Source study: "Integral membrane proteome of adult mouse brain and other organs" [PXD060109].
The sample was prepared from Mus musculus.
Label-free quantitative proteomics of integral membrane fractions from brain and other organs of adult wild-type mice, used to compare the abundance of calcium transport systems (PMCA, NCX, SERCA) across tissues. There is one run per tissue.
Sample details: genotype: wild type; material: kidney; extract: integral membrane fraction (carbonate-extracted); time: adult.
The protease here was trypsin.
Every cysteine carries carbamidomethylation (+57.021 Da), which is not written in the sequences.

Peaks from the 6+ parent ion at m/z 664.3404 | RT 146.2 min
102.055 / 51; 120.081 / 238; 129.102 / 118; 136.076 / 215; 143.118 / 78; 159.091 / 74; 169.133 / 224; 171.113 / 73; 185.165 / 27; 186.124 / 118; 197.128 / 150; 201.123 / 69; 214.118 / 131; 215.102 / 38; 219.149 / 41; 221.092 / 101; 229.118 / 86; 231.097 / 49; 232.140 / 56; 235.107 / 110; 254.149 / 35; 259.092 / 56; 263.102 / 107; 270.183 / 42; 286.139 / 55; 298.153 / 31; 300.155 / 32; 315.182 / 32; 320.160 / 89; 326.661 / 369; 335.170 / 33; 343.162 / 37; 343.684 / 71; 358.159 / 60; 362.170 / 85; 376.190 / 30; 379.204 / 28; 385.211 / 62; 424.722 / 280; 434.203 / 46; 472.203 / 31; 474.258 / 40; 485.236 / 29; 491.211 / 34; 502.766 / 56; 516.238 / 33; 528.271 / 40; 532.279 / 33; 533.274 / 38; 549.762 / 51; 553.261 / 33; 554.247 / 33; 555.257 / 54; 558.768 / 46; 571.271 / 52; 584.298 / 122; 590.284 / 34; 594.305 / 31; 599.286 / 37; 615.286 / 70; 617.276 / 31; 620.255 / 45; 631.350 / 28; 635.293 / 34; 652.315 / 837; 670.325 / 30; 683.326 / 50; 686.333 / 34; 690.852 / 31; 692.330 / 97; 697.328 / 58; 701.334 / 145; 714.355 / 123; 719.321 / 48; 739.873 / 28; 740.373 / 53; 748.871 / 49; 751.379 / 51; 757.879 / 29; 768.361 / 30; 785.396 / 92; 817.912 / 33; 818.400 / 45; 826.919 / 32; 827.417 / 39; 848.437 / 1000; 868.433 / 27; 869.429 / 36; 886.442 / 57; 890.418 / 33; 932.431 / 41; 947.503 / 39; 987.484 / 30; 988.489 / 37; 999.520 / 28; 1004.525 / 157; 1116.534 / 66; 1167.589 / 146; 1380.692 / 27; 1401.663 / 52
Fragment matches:
232.140 → y2
555.257 → y5
652.315 → y6
326.661 → y6 2+
751.379 → y7
848.437 → y8
424.722 → y8 2+
947.503 → y9
474.258 → y9 2+
1004.525 → y10
502.766 → y10 2+
1167.589 → y11
584.298 → y11 2+
1380.692 → y13
690.852 → y13 2+
869.429 → y16 2+
315.182 → b2
615.286 → b5
714.355 → b6
785.396 → b7
886.442 → b8
987.484 → b9
1116.534 → b10
558.768 → b10 2+
1401.663 → b13
701.334 → b13 2+
757.879 → b14 2+
999.520 → b19 2+
635.293 → y6-NH3
298.153 → b2-NH3
697.328 → b6-NH3
768.361 → b7-NH3
868.433 → b8-H2O
549.762 → b10-H2O 2+
692.330 → b13-H2O 2+
748.871 → b14-H2O 2+
826.919 → b16-H2O 2+
143.118 → int VA-CO
169.133 → int VP-CO
171.113 → int VA
186.124 → int KG
197.128 → int VP
201.123 → int EV-CO
214.118 → int NV
215.102 → int VD
221.092 → int YG
229.118 → int EV
231.097 → int TE
235.107 → int DF-CO
254.149 → int GVP
259.092 → int EE
263.102 → int DF
270.183 → int IVG
286.139 → int VAD
300.155 → int EVA
320.160 → int VYG
343.162 → int ENV
358.159 → int VEE
362.170 → int VDF
434.203 → int NVYG
472.203 → int EEVN
491.211 → int DFVE
102.055 → Imm-E
120.081 → Imm-F
136.076 → Imm-Y
159.091 → Imm-W
827.417 → b16-H2O 2+ M+1
988.489 → b9 M+1
Suggested sequence: WKGENVATTEVADIVGLVDFVEEVNVYGVPVPGHEGR (confidence 99%)
Modified residues: none
Elemental formula: C179H274N46O57
Monoisotopic mass: 3979.9956 Da
Intensity explained: 84%
Bond coverage: 20 of 36
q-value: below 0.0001
Protein: Long-chain fatty acid transport protein 2 (Slc27a2, O35488)
Species: Mus musculus
Precursor neutral mass: 3979.999 Da
Order not fixed by the main ion series: W1-K2, G3-N5, V11-D13, V15-D19, F20-V21, E22-V24, N25-V26, G33-E35, G36-R37